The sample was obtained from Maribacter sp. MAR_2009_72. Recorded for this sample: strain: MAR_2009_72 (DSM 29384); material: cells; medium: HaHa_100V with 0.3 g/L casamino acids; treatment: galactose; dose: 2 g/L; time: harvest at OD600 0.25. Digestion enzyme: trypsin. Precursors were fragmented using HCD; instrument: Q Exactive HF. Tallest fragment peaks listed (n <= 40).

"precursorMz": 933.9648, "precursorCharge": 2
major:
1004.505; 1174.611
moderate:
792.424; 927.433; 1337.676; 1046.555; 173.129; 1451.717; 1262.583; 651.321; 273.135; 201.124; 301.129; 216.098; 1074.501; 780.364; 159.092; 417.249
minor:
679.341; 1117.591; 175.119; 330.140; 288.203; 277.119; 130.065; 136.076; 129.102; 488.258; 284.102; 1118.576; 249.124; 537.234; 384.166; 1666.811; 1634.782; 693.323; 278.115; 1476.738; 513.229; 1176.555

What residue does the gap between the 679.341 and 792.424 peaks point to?
Gap of 113.083 observed, consistent with residue mass 113.084 for leucine or isoleucine (L/I).

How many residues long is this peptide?
The peptide is 16 residues long.

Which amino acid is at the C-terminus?
Arginine (R).

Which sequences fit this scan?
TVSQNYGLPDIFDELR (99%)

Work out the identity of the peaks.
136.076 Imm-Y, 173.129 a2, 175.119 y1, 201.124 b2, 216.098 internal SQ, 278.115 internal NY, 288.203 y2, 330.140 internal SQN, 417.249 y3, 513.229 b5-NH3, 679.341 y5, 693.323 b6, 792.424 y6, 1004.505 y8, 1117.591 y9, 1174.611 y10, 1337.676 y11, 1451.717 y12, 1666.811 y14